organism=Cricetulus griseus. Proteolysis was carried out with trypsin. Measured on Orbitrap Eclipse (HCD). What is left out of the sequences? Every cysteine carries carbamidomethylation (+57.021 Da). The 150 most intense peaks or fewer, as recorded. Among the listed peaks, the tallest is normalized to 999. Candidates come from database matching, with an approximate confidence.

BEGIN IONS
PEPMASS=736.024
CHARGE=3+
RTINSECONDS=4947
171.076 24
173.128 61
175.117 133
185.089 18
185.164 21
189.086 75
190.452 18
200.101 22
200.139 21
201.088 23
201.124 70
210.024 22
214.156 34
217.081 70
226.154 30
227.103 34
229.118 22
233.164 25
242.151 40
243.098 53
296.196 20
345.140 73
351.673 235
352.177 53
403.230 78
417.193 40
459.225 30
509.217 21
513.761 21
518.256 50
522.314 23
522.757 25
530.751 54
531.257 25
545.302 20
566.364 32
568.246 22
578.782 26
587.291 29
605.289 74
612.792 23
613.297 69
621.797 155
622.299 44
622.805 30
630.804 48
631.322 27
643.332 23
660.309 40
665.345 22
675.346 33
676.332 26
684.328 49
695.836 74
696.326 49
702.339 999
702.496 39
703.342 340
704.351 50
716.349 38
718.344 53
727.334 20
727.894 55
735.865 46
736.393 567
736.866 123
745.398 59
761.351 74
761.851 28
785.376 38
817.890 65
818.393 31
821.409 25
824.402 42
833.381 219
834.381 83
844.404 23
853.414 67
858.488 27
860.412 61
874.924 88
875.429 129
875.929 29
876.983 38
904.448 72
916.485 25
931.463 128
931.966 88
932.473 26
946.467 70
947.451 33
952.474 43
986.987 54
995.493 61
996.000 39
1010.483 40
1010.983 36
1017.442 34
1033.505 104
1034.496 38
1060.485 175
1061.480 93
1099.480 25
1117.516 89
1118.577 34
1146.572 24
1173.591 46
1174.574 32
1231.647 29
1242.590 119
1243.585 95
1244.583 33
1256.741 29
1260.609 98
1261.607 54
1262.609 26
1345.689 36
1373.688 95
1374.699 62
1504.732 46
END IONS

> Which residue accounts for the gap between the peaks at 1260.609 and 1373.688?
With a residue mass of 113.084, leucine or isoleucine (L/I) matches the gap of 113.079.

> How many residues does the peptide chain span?
Residue count: 19.

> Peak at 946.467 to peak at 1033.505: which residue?
Taking the difference yields 87.038, in agreement with serine (S), residue mass 87.032.

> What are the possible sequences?
SEQLTDRTEISLMPSDIDR (0.99)

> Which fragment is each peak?
173.13: IS-CO internal | 175.12: y1 | 189.09: a2 | 201.12: IS internal | 214.16: QL-CO internal | 217.08: b2 | 229.12: DI internal | 242.15: QL internal | 345.14: b3 | 351.67: y6^2+ | 352.18: y6^2+ 13C | 403.23: y3 | 417.19: y7^2+ | 518.26: y4 | 530.75: b9^2+ | 531.26: b9^2+ 13C | 578.78: b10-NH3^2+ | 587.29: b10^2+ | 605.29: y5 | 621.80: b11-H2O^2+ | 622.30: b11-H2O^2+ 13C | 622.81: b11-H2O^2+ 13C2 | 630.80: b11^2+ | 684.33: y6-H2O | 702.34: y6 | 703.34: y6 13C | 704.35: y6 13C2 | 824.40: y14^2+ | 833.38: y7 | 834.38: y7 13C | 874.92: y15^2+ | 875.43: y15^2+ 13C | 875.93: y15^2+ 13C2 | 946.47: y8 | 986.99: y17-NH3^2+ | 995.49: y17^2+ | 996.00: y17^2+ 13C | 1033.51: y9 | 1060.49: b9 | 1061.48: b9 13C | 1146.57: y10 | 1242.59: b11-H2O | 1243.59: b11-H2O 13C | 1244.58: b11-H2O 13C2 | 1260.61: b11 | 1261.61: b11 13C | 1262.61: b11 13C2 | 1345.69: a12 | 1373.69: b12 | 1374.70: b12 13C | 1504.73: b13

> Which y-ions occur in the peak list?
y1, y3, y4, y5, y6, y7, y8, y9, y10, y14, y15 and y17.